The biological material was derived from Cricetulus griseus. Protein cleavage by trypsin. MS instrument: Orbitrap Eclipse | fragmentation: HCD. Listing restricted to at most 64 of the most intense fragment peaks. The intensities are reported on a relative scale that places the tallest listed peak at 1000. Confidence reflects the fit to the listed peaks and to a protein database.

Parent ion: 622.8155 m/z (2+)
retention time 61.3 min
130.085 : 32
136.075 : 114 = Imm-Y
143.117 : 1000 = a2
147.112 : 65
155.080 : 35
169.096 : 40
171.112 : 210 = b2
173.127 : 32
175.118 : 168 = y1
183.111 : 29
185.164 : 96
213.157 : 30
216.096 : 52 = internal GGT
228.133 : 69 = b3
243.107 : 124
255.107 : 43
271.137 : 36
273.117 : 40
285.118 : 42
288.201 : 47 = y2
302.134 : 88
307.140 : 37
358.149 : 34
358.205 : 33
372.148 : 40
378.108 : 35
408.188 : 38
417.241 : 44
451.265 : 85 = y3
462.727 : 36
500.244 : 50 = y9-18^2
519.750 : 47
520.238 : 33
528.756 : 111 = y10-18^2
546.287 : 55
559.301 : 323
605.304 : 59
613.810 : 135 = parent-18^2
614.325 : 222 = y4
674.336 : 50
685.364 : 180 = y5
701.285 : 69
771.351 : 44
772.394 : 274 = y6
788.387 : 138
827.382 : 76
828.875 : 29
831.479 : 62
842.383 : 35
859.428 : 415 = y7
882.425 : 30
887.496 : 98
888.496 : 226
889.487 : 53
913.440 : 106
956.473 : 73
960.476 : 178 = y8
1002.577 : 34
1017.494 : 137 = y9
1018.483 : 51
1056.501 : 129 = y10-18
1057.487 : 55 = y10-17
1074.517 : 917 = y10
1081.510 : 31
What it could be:
#1 GIGGTSSAYYLR (near certain, 99%)
Formula: C55H85N15O18 | Calculated mass: 1243.6197 Da | Precursor mass error: -2.6 ppm | Share of listed intensity explained: 62% | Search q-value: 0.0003